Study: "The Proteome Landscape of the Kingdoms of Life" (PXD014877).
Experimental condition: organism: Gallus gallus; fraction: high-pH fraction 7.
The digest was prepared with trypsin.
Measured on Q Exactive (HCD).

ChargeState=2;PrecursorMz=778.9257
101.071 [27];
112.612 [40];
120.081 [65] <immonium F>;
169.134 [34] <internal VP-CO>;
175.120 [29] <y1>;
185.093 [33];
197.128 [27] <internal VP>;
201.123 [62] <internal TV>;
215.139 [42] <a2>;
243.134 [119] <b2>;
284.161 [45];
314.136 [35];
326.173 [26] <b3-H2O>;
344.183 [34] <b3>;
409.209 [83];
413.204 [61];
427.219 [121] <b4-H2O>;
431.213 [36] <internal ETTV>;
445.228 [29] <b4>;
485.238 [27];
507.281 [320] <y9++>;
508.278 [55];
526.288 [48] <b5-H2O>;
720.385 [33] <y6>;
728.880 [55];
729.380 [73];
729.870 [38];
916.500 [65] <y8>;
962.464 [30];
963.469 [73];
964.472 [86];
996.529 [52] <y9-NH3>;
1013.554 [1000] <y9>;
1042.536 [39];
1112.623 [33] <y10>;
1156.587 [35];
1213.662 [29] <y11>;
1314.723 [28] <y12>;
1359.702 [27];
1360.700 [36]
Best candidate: IETTVPPVGLNFNR
Chance of being right: 0.99
Modified residues: none; Formula: C70H113N19O21; Share of listed intensity explained: 71%; Backbone bonds with an ion: 7 of 13; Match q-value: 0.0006; Organism: Gallus gallus; Observed mass: 1555.837 Da; Order taken from the database: I1-E2, P7-V8, G9-N13